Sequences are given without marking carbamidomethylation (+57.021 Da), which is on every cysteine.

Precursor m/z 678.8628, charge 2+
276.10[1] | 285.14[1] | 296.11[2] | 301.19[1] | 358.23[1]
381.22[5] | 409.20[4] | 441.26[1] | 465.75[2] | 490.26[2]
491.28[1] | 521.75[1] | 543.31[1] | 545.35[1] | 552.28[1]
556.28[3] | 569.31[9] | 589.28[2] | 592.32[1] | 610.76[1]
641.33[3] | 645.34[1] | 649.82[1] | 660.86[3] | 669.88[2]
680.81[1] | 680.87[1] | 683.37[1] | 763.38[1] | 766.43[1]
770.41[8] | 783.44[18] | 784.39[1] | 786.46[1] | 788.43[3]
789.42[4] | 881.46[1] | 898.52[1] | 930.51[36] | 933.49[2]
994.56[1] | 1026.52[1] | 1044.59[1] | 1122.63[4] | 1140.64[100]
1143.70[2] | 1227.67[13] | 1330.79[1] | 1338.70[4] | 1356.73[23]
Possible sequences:
1. ESPIFK(hib)QFFK, probability 90%
Modified residues: hydroxyisobutyrylation on K6 | Bond coverage: 5 of 9 | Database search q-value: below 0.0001 | Measured neutral mass: 1355.711 Da | Order not fixed by the main ion series: P3-I4, Q7-K10
Peak annotations:
b4-H2O: 409.20
y6(2+): 465.75
y4-NH3: 552.28
b5-H2O: 556.28
y4: 569.31
b6-H2O: 770.41
y5: 783.44
y6: 930.51
y8: 1140.64
y9: 1227.67

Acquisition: Sample source (organism): Mus musculus. Experimental condition: material: kidney. The enzyme used for digestion was trypsin. What were the spectra measured on? timsTOF Pro. Charge deconvolution was applied to those fragments whose charge was readable.